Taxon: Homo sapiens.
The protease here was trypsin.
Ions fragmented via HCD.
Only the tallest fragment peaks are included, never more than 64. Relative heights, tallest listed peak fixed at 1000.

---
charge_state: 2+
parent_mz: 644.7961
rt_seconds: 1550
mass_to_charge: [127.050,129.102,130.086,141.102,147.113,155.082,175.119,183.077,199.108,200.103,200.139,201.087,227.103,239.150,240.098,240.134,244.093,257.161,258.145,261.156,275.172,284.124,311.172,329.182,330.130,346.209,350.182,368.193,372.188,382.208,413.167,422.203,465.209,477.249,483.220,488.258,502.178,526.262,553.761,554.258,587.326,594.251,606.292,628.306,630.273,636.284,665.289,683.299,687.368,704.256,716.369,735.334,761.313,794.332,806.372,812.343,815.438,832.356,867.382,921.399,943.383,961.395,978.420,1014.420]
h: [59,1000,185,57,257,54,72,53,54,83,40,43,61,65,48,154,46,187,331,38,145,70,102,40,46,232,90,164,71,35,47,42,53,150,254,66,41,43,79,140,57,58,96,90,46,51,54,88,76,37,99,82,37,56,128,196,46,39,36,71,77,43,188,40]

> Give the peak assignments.
147.113 is y1 +K, 275.172 is y2 +Q, 346.209 is y3 +A, 477.249 is y4 +M, 606.292 is y5 +E, 735.334 is y6 +E, 806.372 is y7 +A, 921.399 is y8 +D, 978.420 is y9 +G, 553.761 is y10++ +K, 183.077 is b2 +[Gln->pyro-Glu]-QA, 311.172 is b3 +K, 368.193 is b4 +G, 483.220 is b5 +D, 554.258 is b6 +A, 683.299 is b7 +E, 812.343 is b8 +E, 943.383 is b9 +M, 1014.420 is b10 +A, 129.102 is y1-H2O, 130.086 is y1-NH3, 257.161 is y2-H2O, 258.145 is y2-NH3, 329.182 is y3-NH3, 961.395 is y9-NH3, 350.182 is b4-H2O, 465.209 is b5-H2O, 665.289 is b7-H2O, 794.332 is b8-H2O, 155.082 is a2, 526.262 is a6, 636.284 is precursor-NH3++, 200.103 is internal AQ, 200.139 is internal AK, 201.087 is internal AE, 244.093 is internal GDA, 330.130 is internal AEE, 372.188 is internal AKGD

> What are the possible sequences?
#1 [Gln->pyro-Glu]-QAKGDAEEMAQK | 99%